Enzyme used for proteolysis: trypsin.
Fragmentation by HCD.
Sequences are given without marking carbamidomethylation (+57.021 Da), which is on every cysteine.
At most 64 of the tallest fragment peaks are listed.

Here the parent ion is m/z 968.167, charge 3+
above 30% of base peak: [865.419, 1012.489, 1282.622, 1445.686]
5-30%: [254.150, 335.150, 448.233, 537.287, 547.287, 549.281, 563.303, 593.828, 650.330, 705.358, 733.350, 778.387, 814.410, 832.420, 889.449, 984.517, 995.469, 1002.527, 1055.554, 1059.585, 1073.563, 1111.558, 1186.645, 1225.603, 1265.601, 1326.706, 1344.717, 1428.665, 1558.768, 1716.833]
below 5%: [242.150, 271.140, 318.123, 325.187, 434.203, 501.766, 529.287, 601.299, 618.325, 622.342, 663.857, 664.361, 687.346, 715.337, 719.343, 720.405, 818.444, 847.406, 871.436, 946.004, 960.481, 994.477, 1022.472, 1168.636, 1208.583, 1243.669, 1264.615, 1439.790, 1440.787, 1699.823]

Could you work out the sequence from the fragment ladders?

The precursor m/z of 968.167 at charge 3+ translates to a neutral mass of 2901.479 Da.

Take water plus a proton (19.018) as the start and read the y series from the C-terminus:
y2 335.150: +316.132 = perhaps C(+57.02) + R (order unknown)
y3 448.233: +113.083 = L/I
y4 549.281: +101.048 = T
y5 650.330: +101.049 = T
y6 778.387: +128.057 = Q
y7 865.419: +87.032 = S
y8 1012.489: +147.070 = F
y9 1111.558: +99.069 = V
y10 1225.603: +114.045 = N
y11 1282.622: +57.019 = G
y12 1445.686: +163.064 = Y
y13 1558.768: +113.082 = L/I
y15 1716.833: +158.065 = perhaps A + S, or G + T (order unknown)
Last y ion to whole peptide (MH+): 1185.65 = an unresolved gap

The b series goes from the N-terminus, and its starting value is a proton (1.007):
b(n) 547.287: +546.280 = an unresolved gap
b(n) 618.325: +71.038 = A
b(n) 733.350: +115.025 = D
b(n) 832.420: +99.070 = V
b(n) 889.449: +57.029 = G
b(n) 1002.527: +113.078 = L/I
b(n) 1073.563: +71.036 = A
b(n) 1186.645: +113.082 = L/I
b(n) 1243.669: +57.024 = G
b(n) 1344.717: +101.048 = T

So far the sequence reads [546.280]ADVGLALGTLYGNVFSQTTL[316.132], with masses in place of the unread parts. Each L may be isoleucine.

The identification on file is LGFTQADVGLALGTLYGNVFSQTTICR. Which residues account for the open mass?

LGFTQ weighs 546.280, for the gap of 546.280.
C(cam)R weighs 316.132, for the gap of 316.132.
The whole peptide comes to 2901.469 Da, against 2901.479 measured.

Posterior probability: 99%
Fragment annotation:
int GLA 242.150
int GNV 271.140
y(2)-NH3 318.123
y(2) 335.150
int GFTQ 434.203
y(3) 448.233
b(5) 547.287
y(4) 549.281
b(6)-NH3 601.299
b(6) 618.325
y(5) 650.330
a(7) 705.358
b(7)-H2O 715.337
b(7) 733.350
y(6) 778.387
b(8)-H2O 814.410
b(8) 832.420
y(7)-H2O 847.406
y(7) 865.419
b(9)-H2O 871.436
b(9) 889.449
b(10)-H2O 984.517
y(8)-H2O 994.477
y(8)-NH3 995.469
b(10) 1002.527
y(8) 1012.489
b(11)-H2O 1055.554
b(11) 1073.563
y(9) 1111.558
b(12)-H2O 1168.636
b(12) 1186.645
y(10)-NH3 1208.583
y(10) 1225.603
b(13) 1243.669
y(11)-H2O 1264.615
y(11)-NH3 1265.601
y(11) 1282.622
b(14)-H2O 1326.706
b(14) 1344.717
y(12)-NH3 1428.665
b(15)-H2O 1439.790
b(15)-NH3 1440.787
y(12) 1445.686
y(13) 1558.768
y(15)-NH3 1699.823
y(15) 1716.833